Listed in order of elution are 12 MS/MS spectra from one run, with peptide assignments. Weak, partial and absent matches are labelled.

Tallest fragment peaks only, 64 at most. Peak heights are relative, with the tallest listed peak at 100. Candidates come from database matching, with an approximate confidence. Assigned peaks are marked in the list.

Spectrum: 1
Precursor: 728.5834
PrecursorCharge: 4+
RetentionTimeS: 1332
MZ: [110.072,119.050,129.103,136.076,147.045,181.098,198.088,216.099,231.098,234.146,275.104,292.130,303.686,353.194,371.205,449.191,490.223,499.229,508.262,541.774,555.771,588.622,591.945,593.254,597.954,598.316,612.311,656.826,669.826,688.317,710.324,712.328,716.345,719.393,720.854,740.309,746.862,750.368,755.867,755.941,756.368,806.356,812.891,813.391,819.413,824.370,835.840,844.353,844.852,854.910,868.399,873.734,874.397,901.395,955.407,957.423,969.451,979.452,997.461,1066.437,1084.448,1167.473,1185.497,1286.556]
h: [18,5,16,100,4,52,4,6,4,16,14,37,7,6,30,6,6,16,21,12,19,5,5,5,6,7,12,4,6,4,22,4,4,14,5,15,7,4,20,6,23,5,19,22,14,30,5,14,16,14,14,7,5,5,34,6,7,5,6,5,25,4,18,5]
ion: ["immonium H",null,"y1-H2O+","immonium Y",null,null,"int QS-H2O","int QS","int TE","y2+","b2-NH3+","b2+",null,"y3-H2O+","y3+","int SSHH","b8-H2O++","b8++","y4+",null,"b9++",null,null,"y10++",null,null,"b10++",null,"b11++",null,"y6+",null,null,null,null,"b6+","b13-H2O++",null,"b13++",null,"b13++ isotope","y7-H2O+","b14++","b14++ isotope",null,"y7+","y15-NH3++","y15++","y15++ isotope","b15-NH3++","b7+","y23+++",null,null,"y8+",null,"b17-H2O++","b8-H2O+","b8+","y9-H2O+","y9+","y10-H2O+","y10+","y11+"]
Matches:
1. YQSSHHKEIIDTANTTEMNSDHHSK at M+1 (confident, 99%)
Elemental formula: C120H184N38O45S
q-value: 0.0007
Observed mass: 2910.304 Da (M+1 peak)
Residues whose order the peaks leave open: Y1-Q2, S3-H6, T12-A13, S20-D21, S24-K25

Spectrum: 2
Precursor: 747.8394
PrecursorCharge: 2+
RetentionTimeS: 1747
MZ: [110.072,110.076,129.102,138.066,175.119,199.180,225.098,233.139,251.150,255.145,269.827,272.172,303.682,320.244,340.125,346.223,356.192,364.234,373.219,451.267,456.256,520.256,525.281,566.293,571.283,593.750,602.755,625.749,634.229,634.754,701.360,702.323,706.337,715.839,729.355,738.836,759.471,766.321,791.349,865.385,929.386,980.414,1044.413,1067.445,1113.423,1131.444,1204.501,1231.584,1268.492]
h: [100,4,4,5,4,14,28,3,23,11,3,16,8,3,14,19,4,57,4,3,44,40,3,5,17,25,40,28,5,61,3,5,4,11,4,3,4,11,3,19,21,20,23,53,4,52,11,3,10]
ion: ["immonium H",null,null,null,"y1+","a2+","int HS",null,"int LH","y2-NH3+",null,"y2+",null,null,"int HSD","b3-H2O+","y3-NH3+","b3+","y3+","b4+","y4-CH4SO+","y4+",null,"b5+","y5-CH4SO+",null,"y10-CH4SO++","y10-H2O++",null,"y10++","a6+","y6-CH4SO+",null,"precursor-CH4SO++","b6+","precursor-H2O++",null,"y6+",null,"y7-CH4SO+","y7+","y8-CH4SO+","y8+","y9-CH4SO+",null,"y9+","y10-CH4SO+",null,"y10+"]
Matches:
1. LLHSDYMN(+0.98)M(+15.99)TPR (probable, 95%)
Elemental formula: C63H99N17O21S2
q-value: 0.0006
Observed mass: 1493.664 Da
Residues whose order the peaks leave open: M7-N8

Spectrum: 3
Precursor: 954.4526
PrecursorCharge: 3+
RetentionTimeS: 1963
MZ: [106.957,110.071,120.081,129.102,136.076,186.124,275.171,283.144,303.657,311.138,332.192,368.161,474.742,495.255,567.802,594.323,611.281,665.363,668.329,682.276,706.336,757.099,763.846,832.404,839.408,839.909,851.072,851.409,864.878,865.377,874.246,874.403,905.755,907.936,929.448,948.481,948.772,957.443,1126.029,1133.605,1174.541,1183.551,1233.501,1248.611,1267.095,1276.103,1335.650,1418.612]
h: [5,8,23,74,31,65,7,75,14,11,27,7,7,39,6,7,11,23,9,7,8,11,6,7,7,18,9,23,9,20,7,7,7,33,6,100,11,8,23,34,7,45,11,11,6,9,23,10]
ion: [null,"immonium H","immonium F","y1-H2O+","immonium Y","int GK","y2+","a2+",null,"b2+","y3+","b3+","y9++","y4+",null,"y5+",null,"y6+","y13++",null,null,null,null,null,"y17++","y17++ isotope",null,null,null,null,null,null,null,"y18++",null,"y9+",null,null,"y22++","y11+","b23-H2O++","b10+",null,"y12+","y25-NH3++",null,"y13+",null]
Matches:
1. FYGKNSSYVHGGLDSN(+0.98)GKPADAVYGQK at M+1 (probable, 90%)
Elemental formula: C127H186N34O42
Observed mass: 2860.336 Da (M+1 peak)
Residues whose order the peaks leave open: F1-Y2, K4-N5, S6-V9, G11-D14, G17-K18, P19-D21, Q26-K27

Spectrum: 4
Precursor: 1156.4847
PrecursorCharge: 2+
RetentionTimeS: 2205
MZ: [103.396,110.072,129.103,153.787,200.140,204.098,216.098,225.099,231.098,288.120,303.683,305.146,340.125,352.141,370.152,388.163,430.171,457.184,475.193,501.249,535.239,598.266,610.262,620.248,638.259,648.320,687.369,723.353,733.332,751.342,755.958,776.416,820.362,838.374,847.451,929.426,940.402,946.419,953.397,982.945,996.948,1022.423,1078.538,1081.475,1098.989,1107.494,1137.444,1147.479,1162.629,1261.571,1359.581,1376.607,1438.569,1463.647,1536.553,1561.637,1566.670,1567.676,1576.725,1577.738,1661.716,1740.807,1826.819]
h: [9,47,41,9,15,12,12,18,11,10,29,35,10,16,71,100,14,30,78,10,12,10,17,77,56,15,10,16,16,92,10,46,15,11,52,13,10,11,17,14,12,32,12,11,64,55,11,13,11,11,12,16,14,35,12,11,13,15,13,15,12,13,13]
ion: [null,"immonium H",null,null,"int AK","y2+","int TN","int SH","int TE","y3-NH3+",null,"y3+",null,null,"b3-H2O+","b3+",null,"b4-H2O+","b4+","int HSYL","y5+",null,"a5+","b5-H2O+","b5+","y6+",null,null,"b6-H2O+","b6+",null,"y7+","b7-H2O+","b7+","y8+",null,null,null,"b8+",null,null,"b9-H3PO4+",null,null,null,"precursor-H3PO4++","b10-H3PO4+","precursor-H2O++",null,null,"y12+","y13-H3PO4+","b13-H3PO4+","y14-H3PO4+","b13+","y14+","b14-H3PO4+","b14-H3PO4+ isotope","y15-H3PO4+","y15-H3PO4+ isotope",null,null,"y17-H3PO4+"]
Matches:
1. YSHSYLSDS(+79.97)DTEAKLTETNA (likely, 75%)
2. YSHSYLSDSDT(+79.97)EAKLTETNA (unlikely, 25%)
Same sequence; the site is what is uncertain.
Observed mass: 2310.955 Da

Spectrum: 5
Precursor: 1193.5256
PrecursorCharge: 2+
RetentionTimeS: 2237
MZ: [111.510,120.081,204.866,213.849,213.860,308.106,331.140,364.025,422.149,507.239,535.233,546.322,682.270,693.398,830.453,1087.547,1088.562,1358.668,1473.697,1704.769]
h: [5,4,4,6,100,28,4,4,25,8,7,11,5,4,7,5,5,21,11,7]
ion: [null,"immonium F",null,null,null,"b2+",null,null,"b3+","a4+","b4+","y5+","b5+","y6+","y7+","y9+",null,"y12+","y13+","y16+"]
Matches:
1. FC(+57.02)NIM(+15.99)GSSN(+0.98)GVDQEHFSNVVK (probable, 90%)
Elemental formula: C100H152N28O36S2
Observed mass: 2385.037 Da
Residues whose order the peaks leave open: F1-C2, G6-S8, G10-D12, Q13-E14, S17-K21

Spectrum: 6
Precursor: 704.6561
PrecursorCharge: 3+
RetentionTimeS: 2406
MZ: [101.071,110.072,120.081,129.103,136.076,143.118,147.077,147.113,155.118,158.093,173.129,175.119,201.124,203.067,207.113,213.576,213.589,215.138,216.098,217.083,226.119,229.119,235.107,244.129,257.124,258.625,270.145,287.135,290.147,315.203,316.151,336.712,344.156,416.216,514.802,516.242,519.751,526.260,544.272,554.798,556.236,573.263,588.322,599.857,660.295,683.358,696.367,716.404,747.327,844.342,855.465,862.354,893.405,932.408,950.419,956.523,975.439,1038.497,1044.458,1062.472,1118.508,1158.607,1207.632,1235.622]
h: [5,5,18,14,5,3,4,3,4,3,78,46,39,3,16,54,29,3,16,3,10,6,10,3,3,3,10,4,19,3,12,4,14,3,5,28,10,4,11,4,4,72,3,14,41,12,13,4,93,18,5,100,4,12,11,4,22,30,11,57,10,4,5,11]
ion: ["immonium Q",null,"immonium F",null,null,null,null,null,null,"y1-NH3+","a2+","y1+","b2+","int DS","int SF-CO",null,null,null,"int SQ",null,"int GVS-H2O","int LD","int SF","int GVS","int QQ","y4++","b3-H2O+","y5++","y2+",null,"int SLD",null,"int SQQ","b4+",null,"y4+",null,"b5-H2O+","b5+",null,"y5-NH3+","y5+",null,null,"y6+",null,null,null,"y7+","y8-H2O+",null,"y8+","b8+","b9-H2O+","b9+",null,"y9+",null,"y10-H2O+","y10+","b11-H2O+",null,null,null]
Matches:
1. TVSQQSFDGVSLDSSGPEDR at M+1 (confident, 99%)
Elemental formula: C86H135N25O37
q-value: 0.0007
Observed mass: 2110.946 Da (M+1 peak)
Residues whose order the peaks leave open: T1-V2, S3-Q4, S6-D8, P17-E18

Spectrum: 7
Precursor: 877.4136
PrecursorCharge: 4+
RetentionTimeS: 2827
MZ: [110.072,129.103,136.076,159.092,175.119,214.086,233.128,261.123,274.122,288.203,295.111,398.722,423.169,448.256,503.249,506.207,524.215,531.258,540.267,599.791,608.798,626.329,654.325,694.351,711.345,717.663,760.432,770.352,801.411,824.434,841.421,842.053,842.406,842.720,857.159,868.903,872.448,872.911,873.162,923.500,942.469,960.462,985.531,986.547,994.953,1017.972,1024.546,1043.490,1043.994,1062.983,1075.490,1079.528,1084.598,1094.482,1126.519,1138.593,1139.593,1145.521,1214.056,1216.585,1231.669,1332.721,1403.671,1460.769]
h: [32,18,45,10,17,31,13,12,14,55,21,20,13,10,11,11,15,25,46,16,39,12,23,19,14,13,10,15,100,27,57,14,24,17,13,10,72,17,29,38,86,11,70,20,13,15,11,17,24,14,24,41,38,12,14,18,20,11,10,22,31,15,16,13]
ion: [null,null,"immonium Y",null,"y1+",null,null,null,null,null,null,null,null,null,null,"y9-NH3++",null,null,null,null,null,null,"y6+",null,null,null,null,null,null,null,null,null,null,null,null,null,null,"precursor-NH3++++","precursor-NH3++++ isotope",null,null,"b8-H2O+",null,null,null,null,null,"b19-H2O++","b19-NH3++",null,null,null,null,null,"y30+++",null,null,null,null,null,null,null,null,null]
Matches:
1. KSLLFNC(+57.02)DGFTVYDASGDLAFRVDC(+57.02)YAGSTR at M+1 (unlikely, 20%)
2. GSFAPGGASRGHPIPHGGM(+15.99)QGGFGGQSRGSRPSDAR (unlikely, 5%)
3. another sequence or form (likely, 75%)
Another sequence also explains some of the peaks.
Observed mass: 3505.625 Da (M+1 peak)

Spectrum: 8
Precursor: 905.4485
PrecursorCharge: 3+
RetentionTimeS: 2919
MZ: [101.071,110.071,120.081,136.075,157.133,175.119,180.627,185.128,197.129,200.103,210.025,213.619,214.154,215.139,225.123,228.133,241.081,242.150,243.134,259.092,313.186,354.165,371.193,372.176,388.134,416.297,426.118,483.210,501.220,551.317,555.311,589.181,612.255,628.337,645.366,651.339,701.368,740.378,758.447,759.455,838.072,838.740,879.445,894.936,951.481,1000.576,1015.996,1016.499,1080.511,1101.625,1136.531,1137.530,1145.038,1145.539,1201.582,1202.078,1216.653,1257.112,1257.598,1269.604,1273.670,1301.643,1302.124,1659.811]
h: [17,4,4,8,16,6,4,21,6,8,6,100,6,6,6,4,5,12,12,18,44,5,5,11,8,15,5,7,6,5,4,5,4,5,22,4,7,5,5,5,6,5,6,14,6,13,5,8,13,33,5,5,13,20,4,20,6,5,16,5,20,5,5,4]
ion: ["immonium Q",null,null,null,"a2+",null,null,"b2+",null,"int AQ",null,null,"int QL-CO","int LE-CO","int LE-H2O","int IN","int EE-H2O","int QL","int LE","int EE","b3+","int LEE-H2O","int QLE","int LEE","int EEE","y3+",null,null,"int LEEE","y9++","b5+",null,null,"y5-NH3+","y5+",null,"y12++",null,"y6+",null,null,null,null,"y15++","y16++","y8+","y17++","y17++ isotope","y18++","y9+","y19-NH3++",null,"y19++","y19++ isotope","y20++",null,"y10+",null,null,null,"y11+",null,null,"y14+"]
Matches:
1. IAQLEEELEEEQGN(+0.98)TELINDRLK (confident, 99%)
Elemental formula: C114H188N30O46
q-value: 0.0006
Observed mass: 2713.324 Da
Residues whose order the peaks leave open: I1-A2, E16-L17, N19-D20, R21-K23

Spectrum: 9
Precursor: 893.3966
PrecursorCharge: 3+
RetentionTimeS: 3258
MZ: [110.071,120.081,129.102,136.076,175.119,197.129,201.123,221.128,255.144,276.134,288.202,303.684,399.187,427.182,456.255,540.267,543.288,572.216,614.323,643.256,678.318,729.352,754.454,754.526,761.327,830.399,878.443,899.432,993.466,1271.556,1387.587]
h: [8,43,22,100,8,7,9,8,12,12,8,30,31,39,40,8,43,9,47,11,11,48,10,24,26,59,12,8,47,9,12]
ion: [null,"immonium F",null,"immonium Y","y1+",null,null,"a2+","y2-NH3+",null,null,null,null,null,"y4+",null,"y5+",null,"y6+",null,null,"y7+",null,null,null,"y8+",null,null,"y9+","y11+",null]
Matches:
1. FTSVM(+15.99)FGYQTIDDYYTDASPSPR at M+1 (probable, 90%)
Elemental formula: C120H169N27O41S
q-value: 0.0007
Observed mass: 2677.168 Da (M+1 peak)
Residues whose order the peaks leave open: F1-D12, D13-Y14, P20-P22

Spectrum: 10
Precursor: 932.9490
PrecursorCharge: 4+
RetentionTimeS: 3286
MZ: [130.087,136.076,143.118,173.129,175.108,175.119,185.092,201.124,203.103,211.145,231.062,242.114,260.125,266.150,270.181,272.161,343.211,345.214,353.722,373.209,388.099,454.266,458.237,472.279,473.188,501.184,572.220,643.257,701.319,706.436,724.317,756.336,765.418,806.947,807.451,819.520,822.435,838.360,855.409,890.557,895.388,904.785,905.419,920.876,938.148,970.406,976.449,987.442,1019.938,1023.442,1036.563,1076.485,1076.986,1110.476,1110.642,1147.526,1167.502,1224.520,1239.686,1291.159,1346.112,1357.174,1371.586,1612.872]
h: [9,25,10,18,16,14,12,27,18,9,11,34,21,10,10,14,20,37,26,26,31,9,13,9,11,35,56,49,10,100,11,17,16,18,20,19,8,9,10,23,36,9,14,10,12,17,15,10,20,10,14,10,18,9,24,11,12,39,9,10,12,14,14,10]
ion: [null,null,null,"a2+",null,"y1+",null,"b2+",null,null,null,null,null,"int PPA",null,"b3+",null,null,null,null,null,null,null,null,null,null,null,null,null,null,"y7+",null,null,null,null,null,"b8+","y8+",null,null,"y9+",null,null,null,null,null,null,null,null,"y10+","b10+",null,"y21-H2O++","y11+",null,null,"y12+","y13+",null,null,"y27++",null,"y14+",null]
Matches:
1. SLAPEPVQITPPAPSAQQSWAQAFGGSQGNSNSSSSR at M+2 (probable, 85%)
2. another sequence or form (unlikely, 15%)
Elemental formula: C158H244N48O57
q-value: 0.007
Observed mass: 3727.767 Da (M+2 peak)
Residues whose order the peaks leave open: S1-L2, P4-Q8, I9-T10, P11-A23, S31-S36

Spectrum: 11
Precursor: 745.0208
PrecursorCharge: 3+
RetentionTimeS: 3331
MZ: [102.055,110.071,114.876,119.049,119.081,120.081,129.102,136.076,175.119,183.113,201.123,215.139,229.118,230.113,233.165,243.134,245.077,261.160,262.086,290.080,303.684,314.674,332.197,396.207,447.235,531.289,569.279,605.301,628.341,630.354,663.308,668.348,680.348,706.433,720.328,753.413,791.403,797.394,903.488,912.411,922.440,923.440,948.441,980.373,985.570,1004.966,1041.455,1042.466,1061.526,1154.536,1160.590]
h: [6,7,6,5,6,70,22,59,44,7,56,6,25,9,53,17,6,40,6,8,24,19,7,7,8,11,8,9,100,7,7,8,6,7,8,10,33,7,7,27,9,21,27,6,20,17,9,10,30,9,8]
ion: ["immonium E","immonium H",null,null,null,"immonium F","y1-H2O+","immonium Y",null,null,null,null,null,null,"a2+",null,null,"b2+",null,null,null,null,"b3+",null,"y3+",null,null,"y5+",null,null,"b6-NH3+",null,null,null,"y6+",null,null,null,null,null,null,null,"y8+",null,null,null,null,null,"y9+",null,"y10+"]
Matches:
1. LFAANYMM(+15.99)NVIEVDSAHYK at M+1 (possible, 55%)
2. LFAANYM(+15.99)MNVIEVDSAHYK at M+1 (possible, 40%)
Same sequence; the site is what is uncertain.
Observed mass: 2232.041 Da (M+1 peak)

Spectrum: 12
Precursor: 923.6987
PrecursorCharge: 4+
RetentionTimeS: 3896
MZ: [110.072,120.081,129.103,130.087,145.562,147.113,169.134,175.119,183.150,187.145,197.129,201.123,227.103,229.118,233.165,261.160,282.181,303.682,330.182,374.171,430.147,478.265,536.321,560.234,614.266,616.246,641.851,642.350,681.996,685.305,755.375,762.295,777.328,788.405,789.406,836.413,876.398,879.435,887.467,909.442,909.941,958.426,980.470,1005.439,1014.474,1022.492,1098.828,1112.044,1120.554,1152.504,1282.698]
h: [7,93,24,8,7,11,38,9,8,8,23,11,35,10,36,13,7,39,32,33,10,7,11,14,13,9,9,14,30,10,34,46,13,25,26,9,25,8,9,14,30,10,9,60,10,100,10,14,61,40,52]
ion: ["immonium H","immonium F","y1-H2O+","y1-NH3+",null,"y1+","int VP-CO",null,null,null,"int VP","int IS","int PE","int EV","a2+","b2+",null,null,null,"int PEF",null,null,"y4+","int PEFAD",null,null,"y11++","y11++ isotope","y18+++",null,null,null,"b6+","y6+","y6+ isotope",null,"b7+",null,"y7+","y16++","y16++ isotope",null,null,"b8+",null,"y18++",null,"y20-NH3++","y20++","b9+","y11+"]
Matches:
1. IFEEEEVEFISVPVPEFADSDPANIVHDFNKK at M+1 (likely, 75%)
2. another sequence or form (unlikely, 25%)
Observed mass: 3690.766 Da (M+1 peak)

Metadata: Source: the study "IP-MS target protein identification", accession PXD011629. Monoclonal antibodies were used to immunoprecipitate their target proteins from cell culture extracts, maize or zebrafish tissue lysates. The specific bands, identified by comparison with a negative antibody control on SDS-PAGE and Western blot, were excised and analysed by LC-MS/MS to identify the antigen. Digestion was done with trypsin. Fragmentation type: HCD.